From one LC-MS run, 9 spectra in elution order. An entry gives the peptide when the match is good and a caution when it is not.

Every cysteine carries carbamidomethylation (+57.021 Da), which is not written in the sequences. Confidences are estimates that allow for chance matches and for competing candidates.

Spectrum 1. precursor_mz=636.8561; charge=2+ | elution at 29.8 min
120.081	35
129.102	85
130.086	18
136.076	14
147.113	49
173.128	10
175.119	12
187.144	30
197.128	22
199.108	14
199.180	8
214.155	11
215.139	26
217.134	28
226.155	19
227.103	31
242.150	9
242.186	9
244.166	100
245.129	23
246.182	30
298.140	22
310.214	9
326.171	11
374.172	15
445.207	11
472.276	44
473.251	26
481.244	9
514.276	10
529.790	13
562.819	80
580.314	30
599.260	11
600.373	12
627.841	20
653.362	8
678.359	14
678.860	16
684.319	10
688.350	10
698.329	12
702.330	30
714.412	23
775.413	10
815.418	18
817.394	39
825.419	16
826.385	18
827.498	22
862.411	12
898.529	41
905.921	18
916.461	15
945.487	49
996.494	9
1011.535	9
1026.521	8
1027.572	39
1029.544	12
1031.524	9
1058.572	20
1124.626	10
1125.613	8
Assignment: unassigned

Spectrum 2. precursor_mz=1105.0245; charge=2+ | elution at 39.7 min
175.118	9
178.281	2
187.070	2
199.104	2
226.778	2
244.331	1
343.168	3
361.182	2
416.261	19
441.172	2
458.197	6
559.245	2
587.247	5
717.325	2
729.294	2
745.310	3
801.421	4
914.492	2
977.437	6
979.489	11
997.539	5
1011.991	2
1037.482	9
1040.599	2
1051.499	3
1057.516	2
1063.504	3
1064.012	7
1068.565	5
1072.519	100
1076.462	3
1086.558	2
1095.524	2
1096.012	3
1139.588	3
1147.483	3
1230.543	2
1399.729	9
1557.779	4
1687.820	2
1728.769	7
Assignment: ADRDEASPYAAM(ox)LAAQDVAAR selected as M+1 [firm]
Fragment annotation:
175.12  y1
187.07  b2
343.17  b3
416.26  y4
441.17  b4-NH3
458.20  b4
559.25  a5
587.25  b5
745.31  b7
801.42  y8
914.49  y9
997.54  y10-CH4SO
1072.52  p-CH4SO²⁺
1076.46  b10
1095.52  p-H2O²⁺
1096.01  p-NH3²⁺
1147.48  b11
1399.73  y14-CH4SO
1728.77  b17-CH4SO

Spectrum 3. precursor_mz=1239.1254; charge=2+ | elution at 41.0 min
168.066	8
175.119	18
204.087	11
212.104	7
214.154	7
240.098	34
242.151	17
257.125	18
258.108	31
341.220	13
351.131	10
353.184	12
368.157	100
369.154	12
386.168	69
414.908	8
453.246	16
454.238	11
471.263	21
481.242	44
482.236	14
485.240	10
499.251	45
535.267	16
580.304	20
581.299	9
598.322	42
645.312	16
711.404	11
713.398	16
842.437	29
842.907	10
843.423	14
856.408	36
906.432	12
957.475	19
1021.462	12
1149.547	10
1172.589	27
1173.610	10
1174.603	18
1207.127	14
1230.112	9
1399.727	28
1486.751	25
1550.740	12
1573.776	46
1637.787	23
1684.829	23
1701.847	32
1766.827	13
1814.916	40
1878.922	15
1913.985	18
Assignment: EQQIVIQSSGGLSKDEIENM(ox)VR selected as M+1 [firm]
Fragment annotation:
175.12  y1
214.15  QI-CO internal
240.10  b2-H2O
242.15  QI internal
257.13  QQ internal
258.11  b2
341.22  QIV internal
368.16  b3-H2O
386.17  b3
481.24  b4-H2O
499.25  b4
535.27  y4
580.30  b5-H2O
581.30  b5-NH3
598.32  b5
711.40  b6
713.40  y6-CH4SO
842.44  y7-CH4SO
906.43  y7
1021.46  y8
1149.55  y9
1172.59  y10-CH4SO
1230.11  p-NH3²⁺
1399.73  y13-CH4SO
1486.75  y14-CH4SO
1550.74  y14
1573.78  y15-CH4SO
1637.79  y15
1701.85  y16-CH4SO
1814.92  y17-CH4SO
1878.92  y17
1913.99  y18-CH4SO

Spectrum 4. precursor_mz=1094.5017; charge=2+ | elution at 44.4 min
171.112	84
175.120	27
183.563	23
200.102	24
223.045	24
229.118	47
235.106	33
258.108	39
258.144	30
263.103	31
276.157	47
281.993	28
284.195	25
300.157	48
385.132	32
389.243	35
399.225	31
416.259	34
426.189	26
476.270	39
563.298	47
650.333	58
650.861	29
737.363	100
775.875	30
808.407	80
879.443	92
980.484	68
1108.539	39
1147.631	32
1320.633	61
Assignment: VALDFEQEM(ox)AMVASSSSLEK [tentative]; VALDFEQEMAM(ox)VASSSSLEK [speculative]
Fragment annotation for the leading candidate:
171.11  b2
229.12  LD internal
235.11  DF-CO internal
258.11  EQ internal
258.14  y2-H2O
263.10  DF internal
276.16  y2
284.20  b3
300.16  ALD internal
389.24  y3
399.23  b4
476.27  y4
563.30  y5
650.33  y6
737.36  y7
808.41  y8

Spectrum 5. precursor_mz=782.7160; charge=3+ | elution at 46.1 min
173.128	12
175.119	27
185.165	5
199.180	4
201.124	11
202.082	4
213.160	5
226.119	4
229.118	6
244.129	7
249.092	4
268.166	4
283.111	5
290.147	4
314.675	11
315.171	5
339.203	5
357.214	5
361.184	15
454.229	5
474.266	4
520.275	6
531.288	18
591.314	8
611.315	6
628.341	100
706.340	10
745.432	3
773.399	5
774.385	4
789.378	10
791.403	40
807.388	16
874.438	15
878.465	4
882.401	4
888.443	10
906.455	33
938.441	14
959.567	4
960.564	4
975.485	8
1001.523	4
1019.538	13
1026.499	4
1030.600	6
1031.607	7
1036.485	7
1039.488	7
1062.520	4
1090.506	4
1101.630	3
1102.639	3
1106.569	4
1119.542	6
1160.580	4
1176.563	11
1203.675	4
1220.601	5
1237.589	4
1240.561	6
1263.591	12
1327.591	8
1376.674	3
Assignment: KDLYAN(deam)TVLSGGSTM(ox)YPGIADR [firm]
Precursor error: +2.2 ppm
Fragment annotation:
173.13  TV-CO internal
175.12  y1
185.17  VL-CO internal
201.12  TV internal
202.08  SGG internal
213.16  VL internal
226.12  b2-H2O
229.12  DL internal
244.13  b2
249.09  TM(ox) internal
268.17  PGI internal
290.15  y2
314.68  y6²⁺
339.20  b3-H2O
357.21  b3
361.18  y3
454.23  PGIAD internal
474.27  y4
520.28  b4
531.29  y5
591.31  b5
611.32  y6-NH3
628.34  y6
706.34  b6
773.40  y7-H2O
774.39  y7-NH3
789.38  b7-H2O
791.40  y7
807.39  b7
874.44  y8-CH4SO
878.47  a8
888.44  b8-H2O
906.46  b8
938.44  y8
975.49  y9-CH4SO
1001.52  b9-H2O
1019.54  b9
1039.49  y9
1062.52  y10-CH4SO
1106.57  b10
1119.54  y11-CH4SO
1176.56  y12-CH4SO
1240.56  y12
1263.59  y13-CH4SO
1327.59  y13
1376.67  y14-CH4SO

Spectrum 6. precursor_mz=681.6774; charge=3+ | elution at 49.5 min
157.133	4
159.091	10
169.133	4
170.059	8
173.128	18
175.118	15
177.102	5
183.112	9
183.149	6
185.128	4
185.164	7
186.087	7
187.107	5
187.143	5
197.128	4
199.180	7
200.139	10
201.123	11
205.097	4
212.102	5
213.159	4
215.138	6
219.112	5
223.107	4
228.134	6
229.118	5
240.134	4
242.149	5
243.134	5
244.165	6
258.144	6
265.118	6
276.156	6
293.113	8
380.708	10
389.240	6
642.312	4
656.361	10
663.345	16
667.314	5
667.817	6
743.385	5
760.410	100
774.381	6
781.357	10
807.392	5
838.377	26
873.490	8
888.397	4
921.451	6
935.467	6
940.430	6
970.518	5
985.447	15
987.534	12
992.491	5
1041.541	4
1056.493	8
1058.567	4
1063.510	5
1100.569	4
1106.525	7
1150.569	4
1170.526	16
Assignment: KGM(ox)EGYVGFANLPNQVFR [good]
Precursor error: +2.9 ppm
Fragment annotation:
175.12  y1
177.10  GF-CO internal
186.09  AN internal
200.14  NL-CO internal
205.10  GF internal
212.10  PN internal
219.11  FA internal
228.13  NL internal
380.71  y6²⁺
642.31  b12²⁺
663.35  y5
743.39  y6-NH3
760.41  y6
774.38  b8-CH4SO
781.36  b7
838.38  b8
873.49  y7
921.45  b9-CH4SO
970.52  y8-NH3
985.45  b9
987.53  y8
1041.54  y9-NH3
1056.49  b10
1058.57  y9
1106.53  b11-CH4SO
1170.53  b11

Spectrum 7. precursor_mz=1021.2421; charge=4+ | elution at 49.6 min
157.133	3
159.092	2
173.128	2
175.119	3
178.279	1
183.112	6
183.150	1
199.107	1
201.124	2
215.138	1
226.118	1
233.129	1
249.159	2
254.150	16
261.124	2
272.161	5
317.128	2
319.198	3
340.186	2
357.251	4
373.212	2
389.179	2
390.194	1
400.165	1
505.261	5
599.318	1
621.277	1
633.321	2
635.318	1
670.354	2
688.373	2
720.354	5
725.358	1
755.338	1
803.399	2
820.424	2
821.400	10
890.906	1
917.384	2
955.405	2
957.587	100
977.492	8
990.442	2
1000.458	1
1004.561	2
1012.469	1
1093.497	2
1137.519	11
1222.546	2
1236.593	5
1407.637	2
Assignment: LSAIYGGTYMLDKPIEDIKYDEN(deam)GRVCGVTSQGETAK selected as M+2 [good]
Fragment annotation:
173.13  a2
183.11  b2-H2O
201.12  b2
254.15  b3-H2O
272.16  b3
317.13  VCG internal
319.20  y3
340.19  PIE internal
505.26  y5
633.32  y6
720.35  y7
725.36  y14²⁺
821.40  y8
977.49  y10
1137.52  y11
1236.59  y12

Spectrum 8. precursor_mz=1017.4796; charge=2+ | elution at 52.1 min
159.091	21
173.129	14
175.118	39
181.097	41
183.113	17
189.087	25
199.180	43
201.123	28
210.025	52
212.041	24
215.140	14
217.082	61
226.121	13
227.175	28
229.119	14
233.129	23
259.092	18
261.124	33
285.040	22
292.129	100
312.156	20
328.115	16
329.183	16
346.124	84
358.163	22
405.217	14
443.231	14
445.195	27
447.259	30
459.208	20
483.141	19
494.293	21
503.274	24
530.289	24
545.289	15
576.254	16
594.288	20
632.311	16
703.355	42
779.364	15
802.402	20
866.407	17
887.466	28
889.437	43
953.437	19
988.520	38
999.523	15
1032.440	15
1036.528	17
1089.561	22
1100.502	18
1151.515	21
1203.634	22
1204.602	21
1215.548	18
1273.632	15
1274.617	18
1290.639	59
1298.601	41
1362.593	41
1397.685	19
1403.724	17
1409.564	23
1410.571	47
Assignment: LLSEEVFDFSSGQM(ox)TQAK selected as M+1 [firm]
Fragment annotation:
199.18  a2
201.12  y2-NH3
227.18  b2
329.18  y3-NH3
447.26  y4
530.29  y5-CH4SO
594.29  y5
779.36  y7
802.40  y8-CH4SO
866.41  y8
889.44  y9-CH4SO
953.44  y9
1100.50  y10
1215.55  y11
1298.60  y12-CH4SO
1362.59  y12

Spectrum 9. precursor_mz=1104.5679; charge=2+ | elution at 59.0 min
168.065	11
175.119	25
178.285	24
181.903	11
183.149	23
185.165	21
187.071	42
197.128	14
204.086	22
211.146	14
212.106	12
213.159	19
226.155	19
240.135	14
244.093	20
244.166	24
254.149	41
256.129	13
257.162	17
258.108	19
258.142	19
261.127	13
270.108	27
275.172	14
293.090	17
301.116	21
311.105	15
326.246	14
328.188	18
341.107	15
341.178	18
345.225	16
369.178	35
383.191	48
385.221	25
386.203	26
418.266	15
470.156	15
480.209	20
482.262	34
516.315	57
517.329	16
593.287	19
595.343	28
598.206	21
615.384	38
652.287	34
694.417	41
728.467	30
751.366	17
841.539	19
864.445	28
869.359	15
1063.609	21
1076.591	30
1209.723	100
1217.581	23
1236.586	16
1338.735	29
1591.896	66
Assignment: GEGDQEPGVEPGDVILVLQQK selected as M+1 [firm]
Fragment annotation:
187.07  b2
244.09  b3
254.15  PGV internal
257.16  y2-H2O
258.14  y2-NH3
270.11  PGD internal
275.17  y2
301.12  GDQ internal
326.25  VIL internal
328.19  DVI internal
341.11  b4-H2O
369.18  PGDV internal
383.19  EPGV internal
385.22  y3-H2O
386.20  y3-NH3
470.16  b5-NH3
482.26  PGDVI internal
516.32  y4
595.34  PGDVIL internal
598.21  b6-H2O
615.38  y5
728.47  y6
869.36  b9
1209.72  y11
1591.90  y15

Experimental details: Sample details: organism: Meandrina meandrites; material: coral nubbin (tissue with skeleton). Protein digestion was performed with trypsin. Spectra were acquired on Orbitrap Fusion Lumos.